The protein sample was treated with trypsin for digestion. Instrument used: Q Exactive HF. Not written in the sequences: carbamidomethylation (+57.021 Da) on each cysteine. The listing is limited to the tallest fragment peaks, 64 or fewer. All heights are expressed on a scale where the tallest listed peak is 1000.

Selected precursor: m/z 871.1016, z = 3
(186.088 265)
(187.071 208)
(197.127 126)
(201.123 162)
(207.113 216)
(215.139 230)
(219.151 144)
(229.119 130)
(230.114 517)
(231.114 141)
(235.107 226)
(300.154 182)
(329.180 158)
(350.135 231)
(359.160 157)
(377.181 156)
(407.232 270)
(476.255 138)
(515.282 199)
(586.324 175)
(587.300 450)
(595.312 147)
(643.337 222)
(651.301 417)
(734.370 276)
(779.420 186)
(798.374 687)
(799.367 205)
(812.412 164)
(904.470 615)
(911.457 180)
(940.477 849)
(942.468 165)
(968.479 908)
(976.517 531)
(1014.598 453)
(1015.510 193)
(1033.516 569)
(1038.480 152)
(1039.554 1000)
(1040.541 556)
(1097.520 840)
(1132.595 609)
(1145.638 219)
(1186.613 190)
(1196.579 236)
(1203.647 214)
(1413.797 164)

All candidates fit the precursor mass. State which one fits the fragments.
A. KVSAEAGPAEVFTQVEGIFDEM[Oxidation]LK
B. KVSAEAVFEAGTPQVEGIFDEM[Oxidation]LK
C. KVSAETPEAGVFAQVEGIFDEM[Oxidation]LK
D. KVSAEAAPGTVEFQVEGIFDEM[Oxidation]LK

Answer: A

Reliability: 0.99
Assignments:
407.232 y3
651.301 y5
798.374 y6
911.457 y7
968.479 y8
1097.520 y9
1196.579 y10
515.282 b5
586.324 b6
643.337 b7
940.477 b10
1039.554 b11
1186.613 b12
734.370 y6-CH4SO
1033.516 y9-CH4SO
1132.595 y10-CH4SO
187.071 internal-EG
201.123 internal-EV-CO
229.119 internal-EV
230.114 internal-TQ
300.154 internal-AEV
329.180 internal-TQV
377.181 internal-FTQ